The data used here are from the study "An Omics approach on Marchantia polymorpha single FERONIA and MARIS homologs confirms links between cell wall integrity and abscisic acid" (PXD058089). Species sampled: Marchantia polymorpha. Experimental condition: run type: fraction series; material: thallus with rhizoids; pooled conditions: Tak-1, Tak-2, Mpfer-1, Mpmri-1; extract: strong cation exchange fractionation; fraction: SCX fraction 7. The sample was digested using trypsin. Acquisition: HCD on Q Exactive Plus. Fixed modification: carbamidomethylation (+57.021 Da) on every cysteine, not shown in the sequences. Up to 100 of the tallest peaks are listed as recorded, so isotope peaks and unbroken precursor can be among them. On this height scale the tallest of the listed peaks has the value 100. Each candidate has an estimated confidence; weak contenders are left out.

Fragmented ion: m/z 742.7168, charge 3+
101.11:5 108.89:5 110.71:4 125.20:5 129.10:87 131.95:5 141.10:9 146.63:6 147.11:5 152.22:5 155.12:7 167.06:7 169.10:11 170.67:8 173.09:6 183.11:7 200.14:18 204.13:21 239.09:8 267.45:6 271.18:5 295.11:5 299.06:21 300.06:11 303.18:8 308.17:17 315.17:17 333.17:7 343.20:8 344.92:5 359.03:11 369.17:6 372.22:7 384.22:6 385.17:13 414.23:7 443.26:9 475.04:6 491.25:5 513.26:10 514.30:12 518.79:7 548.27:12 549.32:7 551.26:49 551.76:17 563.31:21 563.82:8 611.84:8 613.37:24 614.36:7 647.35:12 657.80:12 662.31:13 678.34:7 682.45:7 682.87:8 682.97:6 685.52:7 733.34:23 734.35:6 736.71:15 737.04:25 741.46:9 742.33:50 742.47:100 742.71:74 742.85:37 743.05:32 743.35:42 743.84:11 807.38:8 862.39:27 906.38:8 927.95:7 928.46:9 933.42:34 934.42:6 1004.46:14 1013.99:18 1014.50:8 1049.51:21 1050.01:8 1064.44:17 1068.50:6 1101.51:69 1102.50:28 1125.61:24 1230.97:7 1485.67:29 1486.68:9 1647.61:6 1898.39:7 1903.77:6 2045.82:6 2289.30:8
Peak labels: 147.11 [y1] | 204.13 [y2] | 333.17 [y3] | 491.25 [y5] | 548.27 [y6] | 662.31 [y7] | 733.34 [y8] | 862.39 [y9] | 933.42 [y10] | 1004.46 [y11] | 1101.51 [y12] | 551.26 [y12^2+] | 1485.67 [y16] | 807.38 [y17^2+] | 927.95 [y20^2+] | 1013.99 [y22^2+] | 1049.51 [y23^2+] | 200.14 [b2] | 372.22 [b4] | 443.26 [b5] | 514.30 [b6] | 613.37 [b7] | 1125.61 [b12] | 563.31 [b12^2+] | 611.84 [b13^2+] | 647.35 [b14^2+] | 682.87 [b15^2+] | 129.10 [y1-H2O] | 315.17 [y3-H2O] | 183.11 [b2-NH3] | 101.11 [a1] | 736.71 [p-H2O^3+] | 737.04 [p-NH3^3+] | 742.71 [p^3+] | 141.10 [int(PA-CO)] | 169.10 [int(PA)] | 173.09 [int(AT)] | 369.17 [int(AEPA)] | 384.22 [int(KPSA)] | 385.17 [int(PSAE)] | 551.76 [y12^2+ M+1] | 563.82 [b12^2+ M+1] | 734.35 [y8 M+1] | 743.05 [p^3+ M+1] | 928.46 [y20^2+ M+1] | 934.42 [y10 M+1] | 1050.01 [y23^2+ M+1] | 1486.68 [y16 M+1]
Candidate: KATAAAVKPSAEPAAEANGSAEGK - 0.99
PTMs: none
Elemental formula: C93H156N28O35
Monoisotopic mass: 2225.1288 Da
Mass error: -0.1 ppm
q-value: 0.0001
Protein: Clu domain-containing protein (Mp_6g08800, A0AAF6BQ08)
Protein positions: 1446-1469
Species: Marchantia polymorpha
Order not fixed by the main ion series: T3-A4, P9-E12, S20-A21